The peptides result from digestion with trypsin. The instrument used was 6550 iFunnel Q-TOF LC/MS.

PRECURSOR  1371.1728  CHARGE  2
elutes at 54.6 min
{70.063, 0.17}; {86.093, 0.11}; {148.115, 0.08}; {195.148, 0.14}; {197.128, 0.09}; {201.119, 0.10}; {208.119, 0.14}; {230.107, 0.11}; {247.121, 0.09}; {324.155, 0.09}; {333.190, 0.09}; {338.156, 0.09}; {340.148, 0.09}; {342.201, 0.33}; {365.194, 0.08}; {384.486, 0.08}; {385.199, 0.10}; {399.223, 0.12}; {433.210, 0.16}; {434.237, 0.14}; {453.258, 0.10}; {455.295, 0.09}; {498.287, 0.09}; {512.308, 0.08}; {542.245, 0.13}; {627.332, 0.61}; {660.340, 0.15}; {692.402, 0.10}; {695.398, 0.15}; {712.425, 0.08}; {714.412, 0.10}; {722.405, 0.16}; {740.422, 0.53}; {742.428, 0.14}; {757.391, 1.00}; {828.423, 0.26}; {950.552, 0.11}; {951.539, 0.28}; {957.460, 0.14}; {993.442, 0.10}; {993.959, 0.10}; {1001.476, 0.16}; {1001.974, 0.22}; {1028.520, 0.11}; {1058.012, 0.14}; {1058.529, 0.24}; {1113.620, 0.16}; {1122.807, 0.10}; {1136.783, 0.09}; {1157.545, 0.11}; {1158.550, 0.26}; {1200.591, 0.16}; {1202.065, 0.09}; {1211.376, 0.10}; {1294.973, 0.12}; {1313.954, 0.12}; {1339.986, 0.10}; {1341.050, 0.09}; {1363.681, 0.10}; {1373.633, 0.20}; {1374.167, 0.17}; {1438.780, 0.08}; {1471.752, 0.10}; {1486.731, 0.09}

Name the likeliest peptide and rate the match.
1) IVEIGDLPLYNEDIEAEAPPETWK: confident

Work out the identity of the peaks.
| m/z | ion |
|---|---|
| 333.19 | y2+ |
| 434.24 | y3+ |
| 660.34 | y5+ |
| 757.39 | y6+ |
| 828.42 | y7+ |
| 957.46 | y8+ |
| 1028.52 | y9+ |
| 1157.55 | y10+ |
| 1001.48 | y17++ |
| 1058.01 | y18++ |
| 1200.59 | y21++ |
| 342.20 | b3+ |
| 455.30 | b4+ |
| 512.31 | b5+ |
| 627.33 | b6+ |
| 740.42 | b7+ |
| 950.55 | b9+ |
| 1113.62 | b10+ |
| 1471.75 | b13+ |
| 195.15 | b2-H2O+ |
| 722.41 | b7-H2O+ |
| 712.43 | a7+ |
| 324.16 | internal PPE |
| 399.22 | internal VEIG |
| 70.06 | immonium P |
| 1001.97 | y17++ 13C |